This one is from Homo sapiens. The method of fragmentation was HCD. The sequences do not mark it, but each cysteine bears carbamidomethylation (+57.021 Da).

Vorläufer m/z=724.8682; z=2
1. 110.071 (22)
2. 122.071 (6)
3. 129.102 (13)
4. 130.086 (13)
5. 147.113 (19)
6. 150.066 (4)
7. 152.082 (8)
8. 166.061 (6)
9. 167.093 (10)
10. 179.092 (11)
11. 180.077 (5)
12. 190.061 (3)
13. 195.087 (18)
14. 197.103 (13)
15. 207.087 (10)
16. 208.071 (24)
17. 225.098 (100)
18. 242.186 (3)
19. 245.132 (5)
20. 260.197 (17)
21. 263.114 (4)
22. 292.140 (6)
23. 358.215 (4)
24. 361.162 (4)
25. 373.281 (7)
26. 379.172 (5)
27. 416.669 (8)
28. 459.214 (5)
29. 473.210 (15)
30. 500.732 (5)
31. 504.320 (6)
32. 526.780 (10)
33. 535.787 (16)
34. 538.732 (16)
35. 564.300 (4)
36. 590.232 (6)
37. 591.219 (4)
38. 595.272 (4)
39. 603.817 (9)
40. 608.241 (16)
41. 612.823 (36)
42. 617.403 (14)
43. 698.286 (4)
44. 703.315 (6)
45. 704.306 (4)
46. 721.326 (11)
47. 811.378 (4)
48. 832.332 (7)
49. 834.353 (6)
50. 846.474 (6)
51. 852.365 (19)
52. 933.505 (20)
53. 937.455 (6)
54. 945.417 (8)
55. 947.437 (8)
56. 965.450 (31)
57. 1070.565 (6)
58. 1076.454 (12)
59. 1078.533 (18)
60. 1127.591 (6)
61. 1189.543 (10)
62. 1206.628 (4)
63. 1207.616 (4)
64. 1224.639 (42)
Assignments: b2 = 225.098; y11 = 1224.639; y11++ = 612.823; imm H = 110.071; y8 = 933.505; y1 = 147.113; int(GH) = 195.087; y2 = 260.197; y9++ = 535.787; b10++ = 538.732; int(PGHSNN[Deamidated]) = 608.241; b9++ = 473.210; y5 = 617.403; y1-H2O = 129.102; y1-NH3 = 130.086; a2 = 197.103; b10 = 1076.454; int(GH-CO) = 167.093; b2-H2O = 207.087; b11 = 1189.543; y9-H2O++ = 526.780; y11-H2O++ = 603.817; b8++ = 416.669; b9 = 945.417; y3 = 373.281; b8 = 832.332; int(HPG) = 292.140; y9 = 1070.565; y7 = 846.474; y10 = 1127.591; y4 = 504.320; b4 = 379.172; int(LM) = 245.132; b4-H2O = 361.162; int(LML) = 358.215; b11++ = 595.272; y11-H2O = 1206.628; y10++ = 564.300; y11-NH3 = 1207.616; y2-H2O = 242.186
First choice: SHPGHSNN[Deamidated]LMLIK (leaning) / SHPGHSN[Deamidated]NLMLIK (doubtful)
Neutral mass: 1447.722 Da